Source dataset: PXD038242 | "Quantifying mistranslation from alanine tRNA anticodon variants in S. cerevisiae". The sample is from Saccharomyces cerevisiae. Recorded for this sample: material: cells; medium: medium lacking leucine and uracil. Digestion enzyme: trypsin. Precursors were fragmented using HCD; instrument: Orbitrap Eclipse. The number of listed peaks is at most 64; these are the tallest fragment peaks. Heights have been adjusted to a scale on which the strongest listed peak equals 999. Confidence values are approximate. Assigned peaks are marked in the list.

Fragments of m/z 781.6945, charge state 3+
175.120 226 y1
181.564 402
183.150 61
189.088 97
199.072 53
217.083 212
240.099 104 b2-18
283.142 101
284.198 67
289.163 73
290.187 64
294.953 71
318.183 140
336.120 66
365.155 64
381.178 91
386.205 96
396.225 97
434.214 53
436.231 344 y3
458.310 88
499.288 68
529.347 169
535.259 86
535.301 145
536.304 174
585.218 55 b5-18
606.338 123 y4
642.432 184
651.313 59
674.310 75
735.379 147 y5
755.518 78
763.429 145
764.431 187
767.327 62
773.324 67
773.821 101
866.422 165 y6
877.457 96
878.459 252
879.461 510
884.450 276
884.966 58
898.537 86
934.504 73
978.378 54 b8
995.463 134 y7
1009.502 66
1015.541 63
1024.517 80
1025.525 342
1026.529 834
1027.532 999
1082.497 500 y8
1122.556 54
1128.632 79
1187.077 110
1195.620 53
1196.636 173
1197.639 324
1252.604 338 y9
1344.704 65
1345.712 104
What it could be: {"EQSEEFNNIK(ac)SEMEK(ac)NFR": "90%"}
PTMs: acetylation on K10 and acetylation on K15 | Elemental formula: C99H151N27O37S | Mass error: +5.6 ppm | Species: Saccharomyces cerevisiae | Order not shown by the fragments: E1-N8, N16-F17